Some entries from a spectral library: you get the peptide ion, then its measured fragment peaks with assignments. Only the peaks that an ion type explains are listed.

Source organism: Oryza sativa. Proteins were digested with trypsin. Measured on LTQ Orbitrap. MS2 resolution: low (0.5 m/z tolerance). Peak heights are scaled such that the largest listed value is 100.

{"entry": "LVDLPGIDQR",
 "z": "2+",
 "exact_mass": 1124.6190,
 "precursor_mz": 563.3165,
 "mass_to_charge": [185.1,213.1,303.2,328.3,343.1,418.3,440.9,457.4,554.2,588.4,685.3,686.4,798.1,913.3,914.5],
 "height": [5,4,7,10,4,6,16,3,5,7,100,4,8,49,3],
 "assignment": ["a2","b2","y2","b3","y6²⁺","y3","b4","y8²⁺","precursor-H2O²⁺","y5","y6","y6 isotope","y7","y8","y8 isotope"]}
Assignment confidence: near certain, 99%

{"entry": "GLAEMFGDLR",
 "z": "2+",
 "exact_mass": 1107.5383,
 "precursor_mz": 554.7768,
 "mass_to_charge": [171.1,242.1,288.2,371.3,403.4,460.3,461.4,470.0,502.1,503.2,526.3,607.4,631.3,649.1,650.2,706.5,738.5,739.4,821.3,867.4,868.5,916.4,938.4],
 "height": [18,11,34,12,23,91,25,45,50,13,15,100,17,47,13,20,64,26,13,38,15,11,32],
 "assignment": ["b2","b3","y2","b4","y3","y4","y4 isotope","y8²⁺","b5","b5 isotope","y9²⁺","y5","b6-H2O","b6","b6 isotope","b7","y6","y6 isotope","b8","y7","y7 isotope","b9-H2O","y8"]}
Assignment confidence: near certain, 99%